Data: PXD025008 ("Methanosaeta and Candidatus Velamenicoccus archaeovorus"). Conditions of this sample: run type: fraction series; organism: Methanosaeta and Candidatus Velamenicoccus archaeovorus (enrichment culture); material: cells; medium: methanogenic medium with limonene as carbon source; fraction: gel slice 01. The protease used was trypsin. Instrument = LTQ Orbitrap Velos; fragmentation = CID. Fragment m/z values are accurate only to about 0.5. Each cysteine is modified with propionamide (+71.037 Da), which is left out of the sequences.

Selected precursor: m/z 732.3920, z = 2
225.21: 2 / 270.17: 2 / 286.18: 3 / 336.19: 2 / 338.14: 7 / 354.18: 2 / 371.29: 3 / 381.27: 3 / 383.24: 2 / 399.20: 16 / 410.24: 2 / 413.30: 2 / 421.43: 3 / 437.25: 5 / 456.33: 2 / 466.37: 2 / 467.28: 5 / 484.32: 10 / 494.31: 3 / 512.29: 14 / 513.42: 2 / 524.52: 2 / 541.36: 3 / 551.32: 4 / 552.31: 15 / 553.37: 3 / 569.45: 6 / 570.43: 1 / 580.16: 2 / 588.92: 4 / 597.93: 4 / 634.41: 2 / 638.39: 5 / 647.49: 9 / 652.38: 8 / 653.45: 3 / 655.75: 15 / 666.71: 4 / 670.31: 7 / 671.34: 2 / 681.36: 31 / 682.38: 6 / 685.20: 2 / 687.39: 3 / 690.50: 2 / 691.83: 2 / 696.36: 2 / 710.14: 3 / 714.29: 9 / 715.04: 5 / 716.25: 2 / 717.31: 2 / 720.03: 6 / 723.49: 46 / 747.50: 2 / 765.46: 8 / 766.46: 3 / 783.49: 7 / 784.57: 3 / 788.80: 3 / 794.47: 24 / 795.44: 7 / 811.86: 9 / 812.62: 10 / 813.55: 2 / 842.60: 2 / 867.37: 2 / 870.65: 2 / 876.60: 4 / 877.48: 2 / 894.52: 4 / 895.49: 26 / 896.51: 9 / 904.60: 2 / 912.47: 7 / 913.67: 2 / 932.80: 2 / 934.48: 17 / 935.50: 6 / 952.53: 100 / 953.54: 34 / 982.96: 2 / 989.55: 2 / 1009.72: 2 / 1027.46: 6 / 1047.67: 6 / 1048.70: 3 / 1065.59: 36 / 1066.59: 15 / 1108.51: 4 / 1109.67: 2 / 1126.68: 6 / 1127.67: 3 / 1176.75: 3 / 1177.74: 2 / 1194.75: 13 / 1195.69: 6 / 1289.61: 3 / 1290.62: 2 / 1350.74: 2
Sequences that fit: {"IGVELGTLEDVYR": "confident, 99%"}
Monoisotopic mass: 1462.7668 Da; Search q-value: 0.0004
Fragment assignments: 270.17 [b3+]; 338.14 [y2+]; 371.29 [a4+]; 381.27 [b4-H2O+]; 399.20 [b4+]; 437.25 [y3+]; 484.32 [a5+]; 494.31 [b5-H2O+]; 512.29 [b5+]; 513.42 [b5+ isotope]; 541.36 [a6+]; 551.32 [b6-H2O+]; 552.31 [y4+]; 553.37 [y4+ isotope]; 569.45 [b6+]; 570.43 [b6+ isotope]; 597.93 [y10++]; 647.49 [y11++]; 652.38 [b7-H2O+]; 653.45 [b7-H2O+ isotope]; 681.36 [y5+]; 682.38 [y5+ isotope]; 723.49 [parent-H2O++]; 765.46 [b8-H2O+]; 766.46 [b8-H2O+ isotope]; 783.49 [b8+]; 784.57 [b8+ isotope]; 794.47 [y6+]; 795.44 [y6+ isotope]; 894.52 [b9-H2O+]; 895.49 [y7+]; 896.51 [y7+ isotope]; 912.47 [b9+]; 913.67 [b9+ isotope]; 934.48 [y8-H2O+]; 952.53 [y8+]; 953.54 [y8+ isotope]; 1047.67 [y9-H2O+]; 1048.70 [y9-H2O+ isotope]; 1065.59 [y9+]; 1066.59 [y9+ isotope]; 1126.68 [b11+]; 1127.67 [b11+ isotope]; 1194.75 [y10+]; 1195.69 [y10+ isotope]; 1289.61 [b12+]; 1290.62 [b12+ isotope]; 1350.74 [y12+]